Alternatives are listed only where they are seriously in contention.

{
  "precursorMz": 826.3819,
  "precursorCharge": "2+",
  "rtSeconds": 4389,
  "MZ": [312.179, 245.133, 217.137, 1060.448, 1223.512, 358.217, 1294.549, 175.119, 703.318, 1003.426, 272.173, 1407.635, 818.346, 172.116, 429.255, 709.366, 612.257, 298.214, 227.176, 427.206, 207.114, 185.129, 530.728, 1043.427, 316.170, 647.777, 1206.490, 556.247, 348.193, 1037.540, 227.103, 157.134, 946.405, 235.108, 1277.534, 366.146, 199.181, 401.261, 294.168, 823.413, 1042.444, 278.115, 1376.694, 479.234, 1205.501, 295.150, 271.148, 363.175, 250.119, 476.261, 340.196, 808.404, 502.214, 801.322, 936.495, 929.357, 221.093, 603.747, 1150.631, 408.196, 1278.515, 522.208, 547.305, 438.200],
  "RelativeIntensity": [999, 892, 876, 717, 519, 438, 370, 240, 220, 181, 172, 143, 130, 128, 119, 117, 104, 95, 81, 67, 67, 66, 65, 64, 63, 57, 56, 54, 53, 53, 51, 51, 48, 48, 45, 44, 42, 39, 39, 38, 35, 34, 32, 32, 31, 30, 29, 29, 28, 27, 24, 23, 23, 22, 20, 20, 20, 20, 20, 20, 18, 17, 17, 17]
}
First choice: MLLAYGGQDFEDHR, 99%
Mods: none | Calculated monoisotopic mass: 1650.7460 Da | Error: +1.9 ppm | Explained intensity: 88% | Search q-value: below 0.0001 | Source protein: glutathione transferase (692631, Q7Z1E3)
Fragment assignments:
  157.13 int. LA-28
  175.12 y1
  185.13 int. LA
  199.18 int. LL-28
  207.11 int. AY-28
  217.14 a2
  221.09 int. YG
  227.18 int. LL
  235.11 int. AY
  245.13 b2
  278.12 int. YGG
  294.17 y2-18
  295.15 y2-17
  298.21 int. LLA
  312.18 y2
  348.19 int. LAY
  358.22 b3
  401.26 a4
  427.21 y3
  429.26 b4
  502.21 y8^2
  522.21 y9-17^2
  530.73 y9^2
  556.25 y4
  603.75 y10-17^2
  612.26 y10^2
  647.78 y11^2
  703.32 y5
  801.32 y6-17
  818.35 y6
  946.41 y7
  1003.43 y8
  1042.44 y9-18
  1043.43 y9-17
  1060.45 y9
  1205.50 y10-18
  1206.49 y10-17
  1223.51 y10
  1277.53 y11-17
  1294.55 y11
  1407.64 y12

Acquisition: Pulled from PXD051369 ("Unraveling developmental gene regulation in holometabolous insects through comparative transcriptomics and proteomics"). Biological source: Bombyx mori. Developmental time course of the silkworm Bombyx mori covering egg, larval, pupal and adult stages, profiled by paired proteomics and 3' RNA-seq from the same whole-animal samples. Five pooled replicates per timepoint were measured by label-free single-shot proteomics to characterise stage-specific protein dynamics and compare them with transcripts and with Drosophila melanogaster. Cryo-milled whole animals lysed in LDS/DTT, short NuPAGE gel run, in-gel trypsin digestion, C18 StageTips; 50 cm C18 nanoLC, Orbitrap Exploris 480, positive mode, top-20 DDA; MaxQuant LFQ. The sample: material: whole animal; time: pupa, day 3 post-pupation; stage: pupa. Protease used: trypsin. How were the spectra acquired? On Orbitrap Exploris 480, using HCD.